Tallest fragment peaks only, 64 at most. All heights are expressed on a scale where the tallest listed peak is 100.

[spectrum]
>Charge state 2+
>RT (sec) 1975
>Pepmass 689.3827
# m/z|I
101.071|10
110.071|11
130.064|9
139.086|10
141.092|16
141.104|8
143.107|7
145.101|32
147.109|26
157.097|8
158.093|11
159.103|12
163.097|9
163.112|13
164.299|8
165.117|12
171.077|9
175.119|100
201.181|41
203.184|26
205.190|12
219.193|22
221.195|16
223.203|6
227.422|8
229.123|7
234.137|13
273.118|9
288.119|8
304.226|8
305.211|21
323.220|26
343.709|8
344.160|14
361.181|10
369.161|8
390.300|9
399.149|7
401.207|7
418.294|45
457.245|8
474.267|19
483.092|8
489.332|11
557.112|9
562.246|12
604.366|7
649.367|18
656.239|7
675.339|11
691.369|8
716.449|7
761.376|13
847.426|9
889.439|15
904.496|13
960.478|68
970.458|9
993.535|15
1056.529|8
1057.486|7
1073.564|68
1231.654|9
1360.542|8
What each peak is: {"175.119": "y1", "361.181": "y3", "474.267": "y4", "761.376": "y7", "889.439": "y8", "960.478": "y9", "418.294": "b1", "489.332": "b2", "904.496": "b6", "158.093": "y1-NH3", "273.118": "y2-NH3", "344.160": "y3-NH3", "457.245": "y4-NH3", "390.300": "a1", "288.119": "internal SAE", "101.071": "immonium Q", "305.211": "cleaved tag"}
Best match: [iTRAQ8plex]-IAQSAELADR (very strong, 99%)
PTMs: an iTRAQ 8-plex tag on the N-terminus | Monoisotopic mass: 1376.7566 Da | Mass error: -4.2 ppm | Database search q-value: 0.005

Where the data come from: Origin (species): Capra hircus. The sample: strain: Anhui white goat; material: ovary; itraq mix: prepubertal and pubertal ovaries. Proteolysis: trypsin. Mass spectrometer used: Q Exactive HF.